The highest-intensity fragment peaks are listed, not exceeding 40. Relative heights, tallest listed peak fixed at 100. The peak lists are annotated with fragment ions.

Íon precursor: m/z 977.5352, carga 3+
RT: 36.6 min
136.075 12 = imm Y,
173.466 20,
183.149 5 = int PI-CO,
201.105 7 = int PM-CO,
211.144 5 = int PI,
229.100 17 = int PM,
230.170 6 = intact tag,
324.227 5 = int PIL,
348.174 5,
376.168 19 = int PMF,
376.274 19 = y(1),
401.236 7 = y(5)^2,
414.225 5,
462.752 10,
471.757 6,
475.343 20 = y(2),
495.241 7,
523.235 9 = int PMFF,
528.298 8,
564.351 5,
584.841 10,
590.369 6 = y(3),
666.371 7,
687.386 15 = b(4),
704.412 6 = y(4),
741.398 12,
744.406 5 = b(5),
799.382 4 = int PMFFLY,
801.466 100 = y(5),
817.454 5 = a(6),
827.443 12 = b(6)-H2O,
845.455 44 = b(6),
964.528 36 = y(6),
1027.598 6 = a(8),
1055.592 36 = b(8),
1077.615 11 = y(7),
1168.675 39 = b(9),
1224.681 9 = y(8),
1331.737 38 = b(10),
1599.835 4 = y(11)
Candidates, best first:
1. [+229.1629]-QTLDGTPILYPMFFLYPNDVK[+229.1629], probability 0.90
Modified residues: a TMT 6/10/11-plex tag on the N-terminus and a TMT 6/10/11-plex tag on K21; Molecular formula: C134[13C]8H214N26[15N]2O36S; Precursor error: +4.5 ppm; Matched intensity: 84%; Backbone bonds with an ion: 14 of 20; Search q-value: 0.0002; Taxon: Chaetomium thermophilum; Precursor neutral mass: 2929.584 Da

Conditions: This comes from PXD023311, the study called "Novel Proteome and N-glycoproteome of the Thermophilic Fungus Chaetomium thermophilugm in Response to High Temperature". Species of origin: Thermochaetoides thermophila. Conditions of this sample: strain: CGMCC 3.17990; material: mycelium; medium: CCM medium; time: 3 days growth; temperature: 30, 50 and 55 °C mixed in one TMT set; fraction: 10. The digestion used trypsin. The instrument in this experiment was Q Exactive Plus; ions were fragmented by HCD.